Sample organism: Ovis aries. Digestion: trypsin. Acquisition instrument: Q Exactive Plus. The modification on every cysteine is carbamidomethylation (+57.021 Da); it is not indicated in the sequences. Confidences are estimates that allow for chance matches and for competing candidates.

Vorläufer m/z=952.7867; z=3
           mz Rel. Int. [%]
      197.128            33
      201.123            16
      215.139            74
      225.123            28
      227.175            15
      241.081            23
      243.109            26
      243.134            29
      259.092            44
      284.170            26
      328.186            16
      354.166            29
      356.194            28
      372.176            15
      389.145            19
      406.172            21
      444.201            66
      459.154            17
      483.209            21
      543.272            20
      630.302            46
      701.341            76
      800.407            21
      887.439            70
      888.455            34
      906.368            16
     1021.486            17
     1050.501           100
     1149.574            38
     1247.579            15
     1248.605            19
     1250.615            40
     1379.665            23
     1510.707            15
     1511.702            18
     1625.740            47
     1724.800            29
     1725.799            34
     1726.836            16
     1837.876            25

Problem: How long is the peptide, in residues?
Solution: The peptide has 24 residues.

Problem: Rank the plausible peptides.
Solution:
  ELEEYNQILVDMETVYSVASVCHK, 0.99

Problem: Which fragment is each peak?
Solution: y9 1050.501, y6 701.341, a2 215.139, y8 887.439, y3 444.201, y14 1625.740, y5 630.302, int EE 259.092, y11 1250.615, y10 1149.574, y15 iso1 1725.799, b3-H2O 354.166, y15 1724.800, b2 243.134, b2-H2O 225.123, int NQI 356.194, y2 284.170, int NQ 243.109, y16 1837.876, int EE-H2O 241.081, y12 1379.665, int YNQ 406.172, b4-H2O 483.209, y7 800.407, y4 543.272, y13 iso1 1511.702, int LVD 328.186, b7 906.368, int TV 201.123, b3 372.176, int IL 227.175, y13 1510.707

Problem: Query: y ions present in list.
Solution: y2, y3, y4, y5, y6, y7, y8, y9, y10, y11, y12, y13, y14, y15 and y16.

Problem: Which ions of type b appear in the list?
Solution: b2, b3 and b7.